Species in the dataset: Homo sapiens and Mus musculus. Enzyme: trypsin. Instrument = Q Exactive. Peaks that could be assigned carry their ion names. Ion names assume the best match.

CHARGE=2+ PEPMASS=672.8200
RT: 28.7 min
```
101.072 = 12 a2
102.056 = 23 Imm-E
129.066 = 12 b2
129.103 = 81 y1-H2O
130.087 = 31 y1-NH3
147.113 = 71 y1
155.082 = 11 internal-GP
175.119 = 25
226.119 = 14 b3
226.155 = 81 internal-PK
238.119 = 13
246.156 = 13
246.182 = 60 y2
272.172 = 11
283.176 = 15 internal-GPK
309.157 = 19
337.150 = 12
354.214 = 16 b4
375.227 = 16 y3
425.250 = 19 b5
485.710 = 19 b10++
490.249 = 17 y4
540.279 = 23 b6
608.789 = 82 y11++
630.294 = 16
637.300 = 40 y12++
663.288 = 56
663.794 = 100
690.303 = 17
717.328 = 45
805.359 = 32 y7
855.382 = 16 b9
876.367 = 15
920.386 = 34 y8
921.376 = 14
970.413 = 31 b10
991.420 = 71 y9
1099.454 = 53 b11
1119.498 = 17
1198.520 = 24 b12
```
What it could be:
  AGPKADGEEDEVK (prob. 0.99)
Modifications: none
Formula: C55H89N15O24
Error: +3.7 ppm
Backbone bonds with an ion: 10 of 12
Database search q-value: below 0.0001
From protein: Spliceosome associated factor 3, U4/U6 recycling protein (SART3, Q15020)
Residues: 18-30
Measured neutral mass: 1343.625 Da